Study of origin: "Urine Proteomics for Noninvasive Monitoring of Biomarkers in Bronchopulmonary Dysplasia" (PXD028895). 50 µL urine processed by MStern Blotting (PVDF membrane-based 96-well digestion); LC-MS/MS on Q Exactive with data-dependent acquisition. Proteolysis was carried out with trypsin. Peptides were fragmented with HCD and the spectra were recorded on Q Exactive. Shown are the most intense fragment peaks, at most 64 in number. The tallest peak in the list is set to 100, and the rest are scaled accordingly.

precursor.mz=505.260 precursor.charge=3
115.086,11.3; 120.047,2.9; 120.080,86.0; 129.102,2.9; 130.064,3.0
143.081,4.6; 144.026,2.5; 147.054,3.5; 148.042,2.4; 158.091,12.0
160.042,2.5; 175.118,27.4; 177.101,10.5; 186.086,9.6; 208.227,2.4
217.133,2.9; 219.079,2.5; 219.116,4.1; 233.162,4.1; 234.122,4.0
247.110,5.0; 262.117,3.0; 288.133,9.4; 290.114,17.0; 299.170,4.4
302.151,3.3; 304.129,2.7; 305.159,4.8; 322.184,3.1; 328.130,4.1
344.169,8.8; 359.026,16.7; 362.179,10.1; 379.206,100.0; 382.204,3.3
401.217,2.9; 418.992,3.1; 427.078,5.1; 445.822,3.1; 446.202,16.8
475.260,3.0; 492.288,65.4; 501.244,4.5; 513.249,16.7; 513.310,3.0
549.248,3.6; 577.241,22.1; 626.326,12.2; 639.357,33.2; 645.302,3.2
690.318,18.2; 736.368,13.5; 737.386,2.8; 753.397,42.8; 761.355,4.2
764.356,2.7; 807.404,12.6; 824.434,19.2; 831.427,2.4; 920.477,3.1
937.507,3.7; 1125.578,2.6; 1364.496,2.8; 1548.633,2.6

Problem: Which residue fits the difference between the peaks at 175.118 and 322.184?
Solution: The observed gap, 147.066, agrees with the residue mass of phenylalanine (F), 147.068.

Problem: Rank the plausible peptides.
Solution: AAM[+15.9949]VGMLANFLGFR (confidence 99%)

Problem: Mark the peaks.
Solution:
175.118  y1+ +R
322.184  y2+ +F
379.206  y3+ +G
492.288  y4+ +L
639.357  y5+ +F
753.397  y6+ +N
824.434  y7+ +A
1125.578  y10+ +GML
143.081  b2+ +AA
290.114  b3+ +M[+15.9949]
446.202  b5+ +VG
577.241  b6+ +M
690.318  b7+ +L
761.355  b8+ +A
158.091  y1-NH3+
305.159  y2-NH3+
362.179  y3-NH3+
475.260  y4-NH3+
736.368  y6-NH3+
807.404  y7-NH3+
382.204  b5-CH4SO+
626.326  b7-CH4SO+
115.086  a2+
262.117  a3+
549.248  a6+
186.086  int(AN)
219.079  int(AM[+15.9949])
219.116  int(M[+15.9949]V-CO)
247.110  int(M[+15.9949]V)
288.133  int(VGM)
299.170  int(LAN)
302.151  int(GML)
304.129  int(M[+15.9949]VG)
401.217  int(VGML)
120.080  F immonium

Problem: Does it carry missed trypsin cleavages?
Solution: No missed cleavages.

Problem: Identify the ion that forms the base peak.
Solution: It is y3+ at m/z 379.206: the last 3 residues (GFR), charge 1+.

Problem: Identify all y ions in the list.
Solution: y1, y2, y3, y4, y5, y6, y7 and y10.

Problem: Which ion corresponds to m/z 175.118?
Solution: m/z 175.118 is due to y1+, that is, the last residue (R), charge 1+.